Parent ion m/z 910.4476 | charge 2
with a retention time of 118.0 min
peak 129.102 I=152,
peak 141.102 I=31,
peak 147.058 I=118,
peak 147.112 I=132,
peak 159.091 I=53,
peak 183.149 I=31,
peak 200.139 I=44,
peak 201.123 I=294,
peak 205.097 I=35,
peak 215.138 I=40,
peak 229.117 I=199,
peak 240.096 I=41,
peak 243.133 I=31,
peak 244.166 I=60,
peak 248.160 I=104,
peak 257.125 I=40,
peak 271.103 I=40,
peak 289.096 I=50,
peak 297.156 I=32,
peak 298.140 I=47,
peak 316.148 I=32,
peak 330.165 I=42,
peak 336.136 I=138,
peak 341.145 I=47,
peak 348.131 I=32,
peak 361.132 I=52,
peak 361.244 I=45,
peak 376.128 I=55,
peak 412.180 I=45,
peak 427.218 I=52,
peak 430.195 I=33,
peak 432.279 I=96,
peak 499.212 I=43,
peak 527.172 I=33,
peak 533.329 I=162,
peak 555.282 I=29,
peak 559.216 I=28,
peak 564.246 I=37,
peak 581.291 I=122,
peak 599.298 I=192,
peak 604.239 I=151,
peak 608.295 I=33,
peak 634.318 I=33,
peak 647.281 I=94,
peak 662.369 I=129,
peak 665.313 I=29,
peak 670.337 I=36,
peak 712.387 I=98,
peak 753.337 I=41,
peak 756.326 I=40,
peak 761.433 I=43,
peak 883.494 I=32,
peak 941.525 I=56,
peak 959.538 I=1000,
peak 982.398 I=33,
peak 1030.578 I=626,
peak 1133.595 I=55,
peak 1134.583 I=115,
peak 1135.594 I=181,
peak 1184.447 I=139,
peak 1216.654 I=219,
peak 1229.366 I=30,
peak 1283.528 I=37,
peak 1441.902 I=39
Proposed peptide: unidentified
Observed mass: 1818.881 Da

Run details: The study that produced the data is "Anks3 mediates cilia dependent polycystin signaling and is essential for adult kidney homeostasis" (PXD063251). The sample material stems from Mus musculus. Sample conditions: strain: Pkd1 flox/flox; Pax8rtTA; TetOCre; material: primary kidney cell culture; extract: anti-Anks3 immunoprecipitate, 75 kDa gel band. Protease for the digest: trypsin. Acquired on Q Exactive Plus.